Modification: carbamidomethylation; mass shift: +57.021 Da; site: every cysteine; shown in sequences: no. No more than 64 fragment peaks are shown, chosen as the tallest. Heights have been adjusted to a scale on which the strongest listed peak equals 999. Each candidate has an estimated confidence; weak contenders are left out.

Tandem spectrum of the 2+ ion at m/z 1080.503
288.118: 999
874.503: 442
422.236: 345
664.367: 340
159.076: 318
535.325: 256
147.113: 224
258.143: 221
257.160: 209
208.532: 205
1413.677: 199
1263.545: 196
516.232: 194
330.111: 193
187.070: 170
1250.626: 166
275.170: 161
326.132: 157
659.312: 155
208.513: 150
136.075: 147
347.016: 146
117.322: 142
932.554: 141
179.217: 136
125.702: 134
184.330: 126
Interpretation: TGEIDM[+15.9949]TYNNMPIELFQK
Posterior probability: 50%
Alternatives: TGEIDMTYNNM[+15.9949]PIELFQK (45%)
Localization is not certain.
Neutral mass: 2158.991 Da
Ions assigned for the first candidate: y1 at 147.113, y2 at 275.170, y3 at 422.236, y4 at 535.325, y5 at 664.367, y7 at 874.503, b2 at 159.076, b3 at 288.118, b5 at 516.232, y2-H2O at 257.160, y2-NH3 at 258.143, internal GE at 187.070, imm. Y at 136.075

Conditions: Proteins were digested with trypsin. MS2 spectra: HCD, acquired on Q Exactive.